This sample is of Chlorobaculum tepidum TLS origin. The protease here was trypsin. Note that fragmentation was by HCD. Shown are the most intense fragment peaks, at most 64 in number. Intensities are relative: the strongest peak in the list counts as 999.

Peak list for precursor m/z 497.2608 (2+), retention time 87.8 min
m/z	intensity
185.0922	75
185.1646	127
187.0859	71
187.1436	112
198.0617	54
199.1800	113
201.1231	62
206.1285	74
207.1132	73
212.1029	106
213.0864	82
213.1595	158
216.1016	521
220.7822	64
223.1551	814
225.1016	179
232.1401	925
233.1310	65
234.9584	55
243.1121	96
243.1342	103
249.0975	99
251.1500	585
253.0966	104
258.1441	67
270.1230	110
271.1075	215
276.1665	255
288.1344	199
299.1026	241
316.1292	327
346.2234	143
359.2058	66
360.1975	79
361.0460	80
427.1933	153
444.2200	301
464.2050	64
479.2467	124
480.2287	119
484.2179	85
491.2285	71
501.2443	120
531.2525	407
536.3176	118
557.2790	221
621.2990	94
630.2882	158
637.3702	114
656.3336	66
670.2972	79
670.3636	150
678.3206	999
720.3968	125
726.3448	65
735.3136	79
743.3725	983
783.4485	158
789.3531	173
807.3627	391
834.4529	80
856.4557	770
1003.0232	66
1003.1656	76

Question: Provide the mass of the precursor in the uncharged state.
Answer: Take the m/z, subtract 1.00728, multiply what remains by 2, and you get 992.507 Da.

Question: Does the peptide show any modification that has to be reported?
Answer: No, none to report.

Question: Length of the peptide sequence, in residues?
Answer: 7 residues in total.

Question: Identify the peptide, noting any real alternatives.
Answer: HLLEYYR (very strong)

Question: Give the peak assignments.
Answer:
223.1551  a2
251.1500  b2
346.2234  b3-18
484.2179  y3-17
501.2443  y3
630.2882  y4
656.3336  b5
726.3448  y5-17
743.3725  y5
856.4557  y6
Another precursor seems to contribute: WEFSPDGR (2+), giving y2 232.1401, b2 316.1292, y4 444.2200, y5 531.2525, y6 678.3206, y7 807.3627